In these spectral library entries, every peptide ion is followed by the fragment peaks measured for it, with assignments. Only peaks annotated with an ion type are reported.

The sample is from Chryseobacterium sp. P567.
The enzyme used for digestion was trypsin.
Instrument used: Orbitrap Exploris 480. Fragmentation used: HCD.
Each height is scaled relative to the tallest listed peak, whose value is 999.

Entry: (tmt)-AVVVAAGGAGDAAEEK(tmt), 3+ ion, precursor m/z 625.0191
	115.086   51 = AA-CO internal
	143.081   64 = AA internal
	173.092   34 = AE-CO internal
	186.087   200 = AGG internal
	187.071   35 = DA internal
	200.103   54 = AAG internal
	201.087   55 = AE internal
	230.170   237 = cleaved tag
	243.108   33 = GGAG internal
	244.093   198 = AGD internal
	257.124   68 = AAGG internal
	301.114   136 = GAGD internal
	301.207   85 = b1
	315.130   57 = AGDA internal
	372.281   37 = a2
	376.276   568 = y1
	400.276   194 = b2
	471.349   43 = a3
	487.308   68 = y2-H2O
	499.344   508 = b3
	505.318   691 = y2
	598.412   842 = b4
	616.349   142 = y3-H2O
	634.360   849 = y3
	669.449   999 = b5
	687.385   45 = y4-H2O
	705.397   723 = y4
	740.486   512 = b6
	776.434   285 = y5
	797.507   280 = b7
	854.528   336 = b8
	891.461   149 = y6
	925.565   89 = b9
	930.472   33 = y7-H2O
	948.482   262 = y7
	1019.519   29 = y8
	1097.615   69 = b11
	1133.560   40 = y10
Confidence in the match: very strong

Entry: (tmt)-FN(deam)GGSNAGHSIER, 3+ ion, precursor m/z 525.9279
	110.071   999 = Imm-H
	120.081   82 = Imm-F
	158.092   59 = y1-NH3
	167.093   93 = GH-CO internal
	175.119   406 = y1
	195.087   111 = GH internal
	225.099   56 = HS internal
	230.170   220 = cleaved tag
	282.120   49 = GHS internal
	287.135   81 = y2-NH3
	304.161   80 = y2
	312.167   142 = y5-H2O++
	321.172   382 = y5++
	349.244   56 = a1
	349.683   141 = y6++
	377.239   163 = b1
	385.201   107 = y7++
	417.245   159 = y3
	486.272   38 = y4-H2O
	492.266   633 = b2
	504.278   917 = y4
	514.251   132 = y10++
	519.925   55 = parent-H2O+++
	520.254   184 = parent-NH3+++
	536.753   49 = b9++
	542.760   56 = y11++
	549.287   193 = b3
	578.313   42 = a4
	580.271   45 = b10++
	606.308   404 = b4
	623.326   41 = y5-H2O
	641.336   369 = y5
	665.347   118 = a5
	675.330   186 = b5-H2O
	680.347   45 = y6-H2O
	693.340   370 = b5
	698.358   599 = y6
	769.394   225 = y7
	779.385   140 = a6
	807.382   427 = b6
	850.426   72 = a7
	878.420   138 = b7
	883.437   64 = y8
	918.416   116 = b8-NH3
	935.441   344 = b8
	1199.540   48 = y12
Confidence in the match: very strong